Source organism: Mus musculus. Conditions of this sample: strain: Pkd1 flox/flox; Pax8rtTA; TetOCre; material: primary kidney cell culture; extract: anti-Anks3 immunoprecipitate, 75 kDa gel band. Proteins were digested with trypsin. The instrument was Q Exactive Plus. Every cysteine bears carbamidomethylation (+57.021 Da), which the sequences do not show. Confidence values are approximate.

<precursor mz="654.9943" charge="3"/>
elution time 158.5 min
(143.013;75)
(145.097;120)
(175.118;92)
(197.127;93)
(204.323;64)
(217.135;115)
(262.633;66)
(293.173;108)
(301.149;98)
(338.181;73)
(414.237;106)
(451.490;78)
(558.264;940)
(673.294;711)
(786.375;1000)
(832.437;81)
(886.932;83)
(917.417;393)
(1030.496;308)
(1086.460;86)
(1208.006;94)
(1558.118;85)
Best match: TAQLTSLAM(ox)LMLDGYYR
Match confidence: near certain, 99%
Molecular formula: C86H139N21O27S2
Precursor error: +1.0 ppm
Order taken from the database: T1-Q3, T5-M9, G14-Y15
Peaks accounted for:
(143.013;75) none
(145.097;120) a2
(175.118;92) y1
(197.127;93) none
(204.323;64) none
(217.135;115) none
(262.633;66) none
(293.173;108) none
(301.149;98) b3
(338.181;73) y2
(414.237;106) b4
(451.490;78) none
(558.264;940) y4
(673.294;711) y5
(786.375;1000) y6
(832.437;81) none
(886.932;83) y15-H2O^2
(917.417;393) y7
(1030.496;308) y8
(1086.460;86) none
(1208.006;94) none
(1558.118;85) none